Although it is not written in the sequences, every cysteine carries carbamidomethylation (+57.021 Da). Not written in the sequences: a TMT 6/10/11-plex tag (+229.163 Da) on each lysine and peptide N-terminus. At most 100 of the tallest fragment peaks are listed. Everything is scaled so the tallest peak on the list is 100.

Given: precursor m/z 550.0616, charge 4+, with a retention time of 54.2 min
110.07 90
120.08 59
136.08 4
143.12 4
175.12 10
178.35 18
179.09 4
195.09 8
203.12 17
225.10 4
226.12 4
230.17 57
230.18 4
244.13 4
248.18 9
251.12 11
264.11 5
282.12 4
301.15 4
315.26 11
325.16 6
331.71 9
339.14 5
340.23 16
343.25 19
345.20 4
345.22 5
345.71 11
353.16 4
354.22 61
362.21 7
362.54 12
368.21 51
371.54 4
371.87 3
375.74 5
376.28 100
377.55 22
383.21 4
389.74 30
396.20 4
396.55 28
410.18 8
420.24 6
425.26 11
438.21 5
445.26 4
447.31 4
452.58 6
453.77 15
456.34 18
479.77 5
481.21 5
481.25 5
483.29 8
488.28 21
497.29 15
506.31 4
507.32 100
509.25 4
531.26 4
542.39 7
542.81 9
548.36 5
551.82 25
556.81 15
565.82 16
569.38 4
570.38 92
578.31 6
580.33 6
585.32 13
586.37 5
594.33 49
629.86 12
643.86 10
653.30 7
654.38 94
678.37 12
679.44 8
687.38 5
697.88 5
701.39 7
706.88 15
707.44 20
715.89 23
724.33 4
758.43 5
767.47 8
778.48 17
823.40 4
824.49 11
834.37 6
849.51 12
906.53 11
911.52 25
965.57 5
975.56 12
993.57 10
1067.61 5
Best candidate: IINHAAGSHGVSGIFMK
How sure: confident
Modified residues: only the fixed ones | Calculated mass: 2196.2243 Da | Cleavages seen: 16 of 16 | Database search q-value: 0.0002 | Precursor neutral mass: 2196.217 Da | Order taken from the database: none
Labelled peaks: 376.28: y1; 507.32: y2; 654.38: y3; 767.47: y4; 824.49: y5; 911.52: y6; 1067.61: y8; 343.25: b1; 456.34: b2; 570.38: b3; 707.44: b4; 354.22: b4²⁺; 778.48: b5; 389.74: b5²⁺; 849.51: b6; 425.26: b6²⁺; 906.53: b7; 453.77: b7²⁺; 993.57: b8; 497.29: b8²⁺; 565.82: b9²⁺; 377.55: b9³⁺; 594.33: b10²⁺; 396.55: b10³⁺; 643.86: b11²⁺; 687.38: b12²⁺; 715.89: b13²⁺; 345.22: b4-H2O²⁺; 345.71: b4-NH3²⁺; 445.26: b7-NH3²⁺; 975.56: b8-H2O; 488.28: b8-H2O²⁺; 556.81: b9-H2O²⁺; 585.32: b10-H2O²⁺; 678.37: b12-H2O²⁺; 706.88: b13-H2O²⁺; 315.26: a1; 542.39: a3; 679.44: a4; 965.57: a8; 195.09: internal HG; 225.10: internal SH; 226.12: internal GVS-H2O; 244.13: internal GVS; 264.11: internal GSH-H2O; 282.12: internal GSH; 301.15: internal GVSG; 339.14: internal GSHG; 353.16: internal AGSH; 110.07: imm(H); 120.08: imm(F); 230.17: cleaved tag

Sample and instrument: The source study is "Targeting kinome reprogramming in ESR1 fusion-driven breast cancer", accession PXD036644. The study covers Homo sapiens and Mus musculus. Cleaved with trypsin. Tandem mass spectra were obtained on LTQ Orbitrap by means of HCD fragmentation.